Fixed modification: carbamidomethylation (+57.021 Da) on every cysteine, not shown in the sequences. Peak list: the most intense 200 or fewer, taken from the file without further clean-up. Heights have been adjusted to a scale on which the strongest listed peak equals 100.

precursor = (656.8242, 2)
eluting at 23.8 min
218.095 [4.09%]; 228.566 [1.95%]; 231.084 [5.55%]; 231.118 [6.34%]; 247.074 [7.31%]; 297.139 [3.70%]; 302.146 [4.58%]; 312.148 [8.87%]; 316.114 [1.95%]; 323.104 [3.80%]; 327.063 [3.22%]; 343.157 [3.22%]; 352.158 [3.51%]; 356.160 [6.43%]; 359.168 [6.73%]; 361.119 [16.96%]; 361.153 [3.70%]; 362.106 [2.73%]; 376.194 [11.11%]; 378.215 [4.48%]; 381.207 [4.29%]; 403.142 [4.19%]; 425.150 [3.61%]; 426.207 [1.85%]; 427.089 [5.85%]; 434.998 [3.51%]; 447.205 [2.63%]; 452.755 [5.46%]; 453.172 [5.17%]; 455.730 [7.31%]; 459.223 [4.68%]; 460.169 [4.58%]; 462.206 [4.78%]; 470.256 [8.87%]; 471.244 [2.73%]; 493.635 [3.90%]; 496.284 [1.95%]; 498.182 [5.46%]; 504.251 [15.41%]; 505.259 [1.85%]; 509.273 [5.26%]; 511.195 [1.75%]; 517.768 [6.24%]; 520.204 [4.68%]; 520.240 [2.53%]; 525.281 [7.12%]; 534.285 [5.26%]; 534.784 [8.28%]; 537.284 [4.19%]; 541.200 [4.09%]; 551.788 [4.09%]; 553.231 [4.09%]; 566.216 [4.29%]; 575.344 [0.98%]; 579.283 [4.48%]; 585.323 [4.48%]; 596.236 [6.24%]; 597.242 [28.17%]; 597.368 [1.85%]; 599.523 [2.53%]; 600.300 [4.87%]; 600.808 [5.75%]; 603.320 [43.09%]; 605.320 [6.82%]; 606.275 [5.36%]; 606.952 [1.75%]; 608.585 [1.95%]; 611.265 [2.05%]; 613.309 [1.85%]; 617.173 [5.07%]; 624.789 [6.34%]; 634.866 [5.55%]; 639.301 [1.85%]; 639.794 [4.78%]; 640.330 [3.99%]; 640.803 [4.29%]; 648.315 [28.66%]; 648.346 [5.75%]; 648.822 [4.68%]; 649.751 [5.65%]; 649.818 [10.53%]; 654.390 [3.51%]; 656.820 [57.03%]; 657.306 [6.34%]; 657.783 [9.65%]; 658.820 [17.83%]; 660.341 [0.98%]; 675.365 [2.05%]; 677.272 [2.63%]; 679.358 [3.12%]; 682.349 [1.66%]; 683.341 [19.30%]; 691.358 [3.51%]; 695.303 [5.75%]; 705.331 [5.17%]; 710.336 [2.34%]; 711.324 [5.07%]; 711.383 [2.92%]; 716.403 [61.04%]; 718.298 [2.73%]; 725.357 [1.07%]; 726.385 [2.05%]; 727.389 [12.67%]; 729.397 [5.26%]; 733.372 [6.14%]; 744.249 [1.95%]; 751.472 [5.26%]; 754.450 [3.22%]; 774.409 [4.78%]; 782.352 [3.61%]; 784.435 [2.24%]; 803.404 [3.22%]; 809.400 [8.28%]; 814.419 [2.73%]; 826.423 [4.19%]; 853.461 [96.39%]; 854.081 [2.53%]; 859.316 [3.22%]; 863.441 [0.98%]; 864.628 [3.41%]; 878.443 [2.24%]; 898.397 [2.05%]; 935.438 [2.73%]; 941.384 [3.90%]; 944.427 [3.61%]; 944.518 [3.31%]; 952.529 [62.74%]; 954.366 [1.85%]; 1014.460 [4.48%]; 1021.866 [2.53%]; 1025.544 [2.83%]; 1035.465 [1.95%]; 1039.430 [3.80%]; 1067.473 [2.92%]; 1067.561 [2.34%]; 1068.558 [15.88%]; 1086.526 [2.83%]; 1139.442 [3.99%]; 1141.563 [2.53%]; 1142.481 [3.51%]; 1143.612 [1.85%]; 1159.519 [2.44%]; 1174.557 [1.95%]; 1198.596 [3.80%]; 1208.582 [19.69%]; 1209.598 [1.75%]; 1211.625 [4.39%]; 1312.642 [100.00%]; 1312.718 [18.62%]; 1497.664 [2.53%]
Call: NMDVHLVQNSR (prob. 99%)
Mods: none
Calculated mass: 1311.6354 Da
Bond coverage: 8 of 10
Precursor neutral mass: 1311.634 Da
Order taken from the database: N9-R11
What each peak is:
- 1312.642: prec
- 853.461: y7
- 952.529: y8
- 716.403: y6
- 656.820: prec^2+
- 603.320: y5
- 648.315: prec-NH3^2+
- 597.242: b5
- 361.119: b3
- 504.251: y4
- 376.194: y3
- 809.400: b7
- 247.074: MD internal
- 525.281: y9-H2O^2+
- 359.168: y3-NH3
- 534.285: y9^2+
- 648.822: prec-NH3^2+ iso1
- 218.095: a2
- 1198.596: y10
- 352.158: DVH internal
- 1067.561: y9
- 505.259: y4 iso1

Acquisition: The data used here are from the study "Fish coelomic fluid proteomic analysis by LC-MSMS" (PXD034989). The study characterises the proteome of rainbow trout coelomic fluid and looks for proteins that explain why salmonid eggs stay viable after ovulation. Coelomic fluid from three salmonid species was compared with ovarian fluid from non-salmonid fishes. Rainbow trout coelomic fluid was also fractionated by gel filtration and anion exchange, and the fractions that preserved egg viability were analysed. For digestion, trypsin was used. Acquisition was done on timsTOF Pro.